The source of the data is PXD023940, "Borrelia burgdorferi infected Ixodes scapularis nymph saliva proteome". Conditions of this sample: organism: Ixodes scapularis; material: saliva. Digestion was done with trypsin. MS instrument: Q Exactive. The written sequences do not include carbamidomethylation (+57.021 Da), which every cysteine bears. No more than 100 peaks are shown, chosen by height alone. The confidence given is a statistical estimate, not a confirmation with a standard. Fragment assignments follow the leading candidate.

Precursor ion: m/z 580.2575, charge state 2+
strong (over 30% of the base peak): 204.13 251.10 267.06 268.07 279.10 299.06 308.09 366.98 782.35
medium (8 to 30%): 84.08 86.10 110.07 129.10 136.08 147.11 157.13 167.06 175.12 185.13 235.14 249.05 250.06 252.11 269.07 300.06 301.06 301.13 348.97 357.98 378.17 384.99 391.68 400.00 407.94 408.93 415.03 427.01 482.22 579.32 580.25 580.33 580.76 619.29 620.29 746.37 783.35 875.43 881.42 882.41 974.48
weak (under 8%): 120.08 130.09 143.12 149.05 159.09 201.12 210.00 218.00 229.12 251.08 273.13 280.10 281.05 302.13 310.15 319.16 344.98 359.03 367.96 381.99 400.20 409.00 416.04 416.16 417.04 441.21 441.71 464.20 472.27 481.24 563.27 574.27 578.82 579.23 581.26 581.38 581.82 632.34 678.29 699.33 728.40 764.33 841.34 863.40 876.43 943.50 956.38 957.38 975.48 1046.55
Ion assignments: 147.11 (y1+); 204.13 (y2+); 319.16 (y3+); 482.22 (y4+); 619.29 (y5+); 310.15 (y5++); 782.35 (y6+); 391.68 (y6++); 881.42 (y7+); 441.21 (y7++); 279.10 (b2+); 378.17 (b3+); 678.29 (b5+); 841.34 (b6+); 956.38 (b7+); 129.10 (y1-H2O+); 130.09 (y1-NH3+); 251.10 (a2+); 580.25 (p++); 400.20 (internal VYH); 416.16 (internal HYN(deam)); 464.20 (internal YHY); 563.27 (internal YVYH); 84.08 (K-NH3 immonium); 110.07 (H immonium); 136.08 (Y immonium); 252.11 (a2+ M+1); 280.10 (b2+ M+1); 441.71 (y7++ M+1); 580.76 (p++ M+1); 581.26 (p++ M+2); 620.29 (y5+ M+1); 783.35 (y6+ M+1); 957.38 (b7+ M+1)
Matches:
  DYVYHYN(deam)GK (confident)
Modified residues: deamidation on N7
Chemical formula: C54H70N12O17
Share of listed intensity explained: 40%
Bonds covered: 7 of 8
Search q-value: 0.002
Observed mass: 1158.500 Da
Residues the ladder does not order: D1-Y2